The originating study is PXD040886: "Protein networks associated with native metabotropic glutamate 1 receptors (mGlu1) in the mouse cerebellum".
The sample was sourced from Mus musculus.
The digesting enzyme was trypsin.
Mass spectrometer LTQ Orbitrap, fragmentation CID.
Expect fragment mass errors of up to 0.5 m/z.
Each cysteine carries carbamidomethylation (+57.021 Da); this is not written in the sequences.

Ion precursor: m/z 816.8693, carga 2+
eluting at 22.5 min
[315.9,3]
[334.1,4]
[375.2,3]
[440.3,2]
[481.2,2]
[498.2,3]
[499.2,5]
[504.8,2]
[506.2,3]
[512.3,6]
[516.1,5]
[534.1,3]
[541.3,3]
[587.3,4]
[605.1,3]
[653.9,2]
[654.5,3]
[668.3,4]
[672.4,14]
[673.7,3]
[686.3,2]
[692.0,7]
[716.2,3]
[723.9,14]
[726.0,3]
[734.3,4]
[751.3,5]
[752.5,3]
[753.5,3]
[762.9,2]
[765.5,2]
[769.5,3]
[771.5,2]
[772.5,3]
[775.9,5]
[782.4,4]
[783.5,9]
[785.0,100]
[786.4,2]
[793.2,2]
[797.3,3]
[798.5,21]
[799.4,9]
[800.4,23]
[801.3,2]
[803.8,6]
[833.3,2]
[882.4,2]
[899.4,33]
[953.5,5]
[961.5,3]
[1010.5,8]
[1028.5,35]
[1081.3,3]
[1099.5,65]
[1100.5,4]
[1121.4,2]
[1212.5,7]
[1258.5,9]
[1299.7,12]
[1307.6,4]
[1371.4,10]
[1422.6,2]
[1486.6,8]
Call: GEM[Oxidation]SLAEVQCHLDK (99%)
Precursor mass error: -2.6 ppm
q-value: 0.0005
Source protein: Inositol 1,4,5-trisphosphate-gated calcium channel ITPR1 (Itpr1, P11881)
Protein positions: 1787-1800
Taxon: Mus musculus
Fragment assignments:
334.1,b3
375.2,y3
512.3,y4
516.1,b5-H2O
534.1,b5
587.3,b6-H2O
605.1,b6
672.4,y5
716.2,b7-H2O
723.9,y12++
734.3,b7
782.4,y6-H2O
783.5,y6-NH3
800.4,y6
801.3,y6 iso1
833.3,b8
882.4,y7-NH3
899.4,y7
961.5,b9
1010.5,y8-H2O
1028.5,y8
1099.5,y9
1100.5,y9 iso1
1121.4,b10
1258.5,b11
1299.7,y11
1486.6,b13